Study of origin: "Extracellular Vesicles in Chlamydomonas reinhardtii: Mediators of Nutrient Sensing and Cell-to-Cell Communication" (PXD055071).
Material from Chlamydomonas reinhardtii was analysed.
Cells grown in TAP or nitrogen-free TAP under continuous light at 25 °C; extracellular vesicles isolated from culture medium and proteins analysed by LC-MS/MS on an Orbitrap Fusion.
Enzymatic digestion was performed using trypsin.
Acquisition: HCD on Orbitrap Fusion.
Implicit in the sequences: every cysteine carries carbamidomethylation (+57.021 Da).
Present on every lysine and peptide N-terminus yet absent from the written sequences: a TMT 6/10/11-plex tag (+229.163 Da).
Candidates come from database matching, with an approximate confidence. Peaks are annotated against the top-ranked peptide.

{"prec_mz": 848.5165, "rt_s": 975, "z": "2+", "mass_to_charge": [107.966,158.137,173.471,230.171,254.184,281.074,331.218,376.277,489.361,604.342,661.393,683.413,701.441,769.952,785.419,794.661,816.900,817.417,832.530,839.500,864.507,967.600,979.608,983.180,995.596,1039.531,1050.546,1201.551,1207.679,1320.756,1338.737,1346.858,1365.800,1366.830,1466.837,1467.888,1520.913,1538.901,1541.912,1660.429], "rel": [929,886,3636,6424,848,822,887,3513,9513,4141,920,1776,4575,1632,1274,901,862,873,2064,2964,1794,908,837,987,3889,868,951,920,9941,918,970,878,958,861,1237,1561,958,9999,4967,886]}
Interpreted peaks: 1207.68 b7; 489.36 y2; 230.17 intact tag; 701.44 y4; 604.34 b7(2+); 995.60 b5; 376.28 y1; 832.53 b4; 864.51 y5; 683.41 y8(2+); 1320.76 b8; 967.60 a5; 331.22 b1
Shortlist: {"TSGKYPDIK": 0.99}
Modifications: only the fixed ones | Molecular formula: C69[13C]12H133N14[15N]3O21 | Cleavages seen: 5 of 8 | Stretches of unproven order: S2-K4, P6-D7